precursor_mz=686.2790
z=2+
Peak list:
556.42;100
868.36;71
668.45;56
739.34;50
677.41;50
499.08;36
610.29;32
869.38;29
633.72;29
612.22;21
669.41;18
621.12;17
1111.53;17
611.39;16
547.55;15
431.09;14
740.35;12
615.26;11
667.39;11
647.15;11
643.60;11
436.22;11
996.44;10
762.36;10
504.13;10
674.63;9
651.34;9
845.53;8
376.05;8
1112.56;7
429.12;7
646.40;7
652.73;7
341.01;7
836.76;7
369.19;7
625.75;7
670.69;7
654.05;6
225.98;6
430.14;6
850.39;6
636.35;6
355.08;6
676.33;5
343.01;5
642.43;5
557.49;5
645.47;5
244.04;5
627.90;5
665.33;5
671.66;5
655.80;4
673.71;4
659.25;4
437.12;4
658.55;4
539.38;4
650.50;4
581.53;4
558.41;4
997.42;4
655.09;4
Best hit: MEDKEEC[+71.0371]SSSR
Match probability: 90%
Modified residues: propionamide on C7
Error: -0.6 ppm
Share of listed intensity explained: 58%
Bonds covered: 7 of 10
Assignments: b3 at 376.05 | y4 at 436.22 | y4 isotope at 437.12 | y8++ at 499.08 | b4 at 504.13 | y9++ at 556.42 | y5 at 610.29 | y5 isotope at 611.39 | b5-H2O at 615.26 | y10++ at 621.12 | p-H2O++ at 677.41 | y6 at 739.34 | y6 isotope at 740.35 | b6 at 762.36 | y7-H2O at 850.39 | y7 at 868.36 | y7 isotope at 869.38 | y8 at 996.44 | y8 isotope at 997.42 | y9 at 1111.53 | y9 isotope at 1112.56

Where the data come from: Source species: Mus musculus. The study identifies proteins that associate with PDZD8 in mouse neuroblastoma Neuro2A cells. FLAG-PDZD8 complexes were immunopurified from cells stably expressing FLAG-PDZD8 or a control vector, and peptides found in the control were subtracted to define PDZD8 interactors. Sample details: strain: Neuro2A; material: cells; extract: FLAG immunoprecipitate. Peptides were produced with trypsin as the protease. Analysis was carried out on LTQ Orbitrap. Fragment m/z values are accurate only to about 0.5.